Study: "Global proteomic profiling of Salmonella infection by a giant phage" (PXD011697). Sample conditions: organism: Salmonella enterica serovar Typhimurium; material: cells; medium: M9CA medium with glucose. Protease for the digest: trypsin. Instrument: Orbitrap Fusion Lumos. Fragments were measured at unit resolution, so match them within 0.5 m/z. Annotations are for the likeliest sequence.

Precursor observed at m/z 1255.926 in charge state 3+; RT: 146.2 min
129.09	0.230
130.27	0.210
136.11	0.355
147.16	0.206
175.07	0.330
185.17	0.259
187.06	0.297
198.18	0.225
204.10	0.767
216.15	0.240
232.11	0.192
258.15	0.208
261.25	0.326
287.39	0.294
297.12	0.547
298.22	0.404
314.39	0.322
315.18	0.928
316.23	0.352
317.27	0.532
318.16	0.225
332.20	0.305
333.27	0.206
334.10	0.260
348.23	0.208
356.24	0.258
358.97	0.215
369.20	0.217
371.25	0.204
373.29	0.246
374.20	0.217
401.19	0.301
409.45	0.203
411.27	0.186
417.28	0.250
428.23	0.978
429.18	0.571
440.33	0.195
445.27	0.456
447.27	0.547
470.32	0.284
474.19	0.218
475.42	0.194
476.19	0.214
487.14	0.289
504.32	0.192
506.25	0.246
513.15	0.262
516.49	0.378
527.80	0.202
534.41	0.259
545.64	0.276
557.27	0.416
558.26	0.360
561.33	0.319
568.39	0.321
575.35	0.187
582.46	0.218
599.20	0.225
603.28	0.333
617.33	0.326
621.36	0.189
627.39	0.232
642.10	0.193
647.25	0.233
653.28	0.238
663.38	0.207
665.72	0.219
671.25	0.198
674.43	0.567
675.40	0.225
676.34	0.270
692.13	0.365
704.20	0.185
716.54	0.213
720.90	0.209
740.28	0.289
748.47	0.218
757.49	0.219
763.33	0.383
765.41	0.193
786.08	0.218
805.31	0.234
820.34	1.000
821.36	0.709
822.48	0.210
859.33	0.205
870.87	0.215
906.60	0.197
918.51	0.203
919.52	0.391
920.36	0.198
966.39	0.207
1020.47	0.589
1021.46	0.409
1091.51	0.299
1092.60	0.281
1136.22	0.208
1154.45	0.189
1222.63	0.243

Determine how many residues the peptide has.
The peptide has 35 residues.

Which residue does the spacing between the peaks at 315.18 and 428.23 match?
Peak-to-peak difference 113.05; matches leucine or isoleucine (L/I), residue mass 113.08.

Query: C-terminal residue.
Lysine [K].

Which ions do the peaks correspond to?
* 147.16 = y1+
* 204.10 = y2+
* 317.27 = y3+
* 445.27 = y4+
* 516.49 = y5+
* 676.34 = y6+
* 763.33 = y7+
* 820.34 = y8+
* 919.52 = y9+
* 1020.47 = y10+
* 1091.51 = y11+
* 216.15 = b2+
* 315.18 = b3+
* 428.23 = b4+
* 575.35 = b5+
* 129.09 = y1-H2O+
* 187.06 = y2-NH3+
* 297.12 = b3-H2O+
* 557.27 = b5-H2O+
* 136.11 = imm Y
* 920.36 = y9+ isotope

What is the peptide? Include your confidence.
NTVLM[Oxidation]PSYVNIGAYVDEGSM[Oxidation]VDTWATVGSC[Carbamidomethyl]AQIGK
Confidence in the match: 0.90
Lower-ranked matches: none

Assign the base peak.
m/z 820.34: y8+, the last 8 residues (GSCAQIGK), charge 1+.